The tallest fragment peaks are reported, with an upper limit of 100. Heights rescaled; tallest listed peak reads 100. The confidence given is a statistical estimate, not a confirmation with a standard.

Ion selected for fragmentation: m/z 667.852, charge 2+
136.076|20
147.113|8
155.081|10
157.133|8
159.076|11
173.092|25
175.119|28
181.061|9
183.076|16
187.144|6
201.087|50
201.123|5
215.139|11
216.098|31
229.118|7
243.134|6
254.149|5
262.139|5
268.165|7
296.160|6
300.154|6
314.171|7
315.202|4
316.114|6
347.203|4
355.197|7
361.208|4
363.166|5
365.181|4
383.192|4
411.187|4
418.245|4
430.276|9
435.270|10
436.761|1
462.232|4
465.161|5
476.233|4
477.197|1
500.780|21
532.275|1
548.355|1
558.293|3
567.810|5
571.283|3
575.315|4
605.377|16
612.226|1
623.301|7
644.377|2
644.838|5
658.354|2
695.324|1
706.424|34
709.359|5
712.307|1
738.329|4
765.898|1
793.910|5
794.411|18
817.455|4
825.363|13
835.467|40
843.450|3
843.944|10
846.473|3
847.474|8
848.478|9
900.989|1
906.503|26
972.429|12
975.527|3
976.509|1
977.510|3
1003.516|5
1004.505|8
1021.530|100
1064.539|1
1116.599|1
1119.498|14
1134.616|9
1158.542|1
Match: EAIDAETGIFLR
Estimated confidence: 99%
Runners-up: none close
Modified residues: none; Bond coverage: 9 of 11; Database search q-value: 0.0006; Stretches of unproven order: E1-A2, F10-L11
Peaks accounted for: 159.08 (int(TG)), 173.09 (a2), 175.12 (y1), 183.08 (b2-H2O), 201.09 (b2), 201.12 (int(ID-CO)), 229.12 (int(ID)), 296.16 (b3-H2O), 300.15 (int(AID)), 314.17 (b3), 316.11 (int(DAE)), 411.19 (b4-H2O), 435.27 (y3), 548.36 (y4), 567.81 (y10²⁺), 605.38 (y5), 706.42 (y6), 817.46 (y7-H2O), 835.47 (y7), 906.50 (y8), 1003.52 (y9-H2O), 1004.51 (y9-NH3), 1021.53 (y9), 1116.60 (y10-H2O), 1134.62 (y10)

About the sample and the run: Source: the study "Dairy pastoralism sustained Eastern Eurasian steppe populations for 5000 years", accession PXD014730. Enzyme used for proteolysis: trypsin. Analysis was carried out on Q Exactive.